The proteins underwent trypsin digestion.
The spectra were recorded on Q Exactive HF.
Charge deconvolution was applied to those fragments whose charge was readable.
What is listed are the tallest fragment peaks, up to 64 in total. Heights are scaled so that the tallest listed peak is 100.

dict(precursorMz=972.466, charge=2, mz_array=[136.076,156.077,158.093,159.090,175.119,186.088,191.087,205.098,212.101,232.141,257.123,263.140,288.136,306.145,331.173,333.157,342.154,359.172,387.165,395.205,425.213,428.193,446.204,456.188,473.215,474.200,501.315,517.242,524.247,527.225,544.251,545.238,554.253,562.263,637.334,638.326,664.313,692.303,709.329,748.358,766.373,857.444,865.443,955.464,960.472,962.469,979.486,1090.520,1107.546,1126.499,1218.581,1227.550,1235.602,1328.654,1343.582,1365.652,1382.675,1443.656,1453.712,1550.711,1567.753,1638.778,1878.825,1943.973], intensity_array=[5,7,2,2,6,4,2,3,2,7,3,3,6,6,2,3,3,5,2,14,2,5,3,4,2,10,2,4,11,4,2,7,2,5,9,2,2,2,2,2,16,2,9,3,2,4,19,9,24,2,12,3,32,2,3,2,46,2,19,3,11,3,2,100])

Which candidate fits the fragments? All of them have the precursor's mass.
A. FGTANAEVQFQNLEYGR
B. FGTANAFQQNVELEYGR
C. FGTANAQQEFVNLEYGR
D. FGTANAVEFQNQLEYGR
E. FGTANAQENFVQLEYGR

Answer: B, FGTANAFQQNVELEYGR. The counts of b and y ions that match are 12 for A, 18 for B, 12 for C, 12 for D and 12 for E.

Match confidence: 99%
Ion assignments: 175.12 y1 +R; 232.14 y2 +G; 395.21 y3 +Y; 524.25 y4 +E; 637.33 y5 +L; 766.37 y6 +E; 865.44 y7 +V; 979.49 y8 +N; 1107.55 y9 +Q; 1235.60 y10 +Q; 1382.68 y11 +F; 1453.71 y12 +A; 1567.75 y13 +N; 1638.78 y14 +A; 205.10 b2 +FG; 306.15 b3 +T; 562.26 b6 +ANA; 709.33 b7 +F; 158.09 y1-NH3; 748.36 y6-H2O; 1090.52 y9-NH3; 1218.58 y10-NH3; 1365.65 y11-NH3; 288.14 b3-H2O; 359.17 b4-H2O; 473.22 b5-H2O; 474.20 b5-NH3; 544.25 b6-H2O; 545.24 b6-NH3; 692.30 b7-NH3; 186.09 internal-AN; 257.12 internal-QQ; 333.16 internal-NAF; 136.08 Y immonium